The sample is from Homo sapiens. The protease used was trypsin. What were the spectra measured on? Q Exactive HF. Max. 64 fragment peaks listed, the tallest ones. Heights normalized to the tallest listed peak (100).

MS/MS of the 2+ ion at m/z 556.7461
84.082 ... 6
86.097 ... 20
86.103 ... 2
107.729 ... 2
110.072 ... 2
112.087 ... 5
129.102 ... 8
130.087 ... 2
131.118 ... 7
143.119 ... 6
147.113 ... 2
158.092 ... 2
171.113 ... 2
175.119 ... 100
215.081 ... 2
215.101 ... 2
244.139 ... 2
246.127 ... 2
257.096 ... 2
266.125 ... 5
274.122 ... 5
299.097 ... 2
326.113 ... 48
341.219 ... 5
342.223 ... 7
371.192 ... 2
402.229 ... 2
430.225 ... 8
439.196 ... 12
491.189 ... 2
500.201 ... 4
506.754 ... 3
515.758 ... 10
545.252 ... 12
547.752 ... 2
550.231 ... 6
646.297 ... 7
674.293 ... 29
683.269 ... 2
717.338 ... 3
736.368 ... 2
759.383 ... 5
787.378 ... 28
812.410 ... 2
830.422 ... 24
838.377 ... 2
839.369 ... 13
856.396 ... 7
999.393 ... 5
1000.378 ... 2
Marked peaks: 175.119 [y1 +R], 326.113 [y2 +C(+47.98)], 439.196 [y3 +L], 683.269 [y5 +DE], 839.369 [y6 +R], 999.393 [y7 +C(+57.02)], 500.201 [y7²⁺], 274.122 [b2 +LC(+57.02)], 430.225 [b3 +R], 545.252 [b4 +D], 674.293 [b5 +E], 787.378 [b6 +L], 158.092 [y1-NH3], 550.231 [y4-H2O], 246.127 [a2], 402.229 [a3], 646.297 [a5], 759.383 [a6], 86.097 [immonium L/I], 112.087 [immonium R-NH3]
Sequence: LC(+57.02)RDELC(+47.98)R
ID confidence: 90%
Chemical formula: C41H73N15O17S2 | Theoretical neutral mass: 1111.4750 Da | Precursor error: +2.4 ppm | Intensity explained: 72% | Bonds covered: 7 of 7 | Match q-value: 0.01 | Protein match: Complement C3 (C3, P01024) | Location: 1505-1512 | Organism: Homo sapiens | Measured neutral mass: 1111.478 Da | Stretches of unproven order: none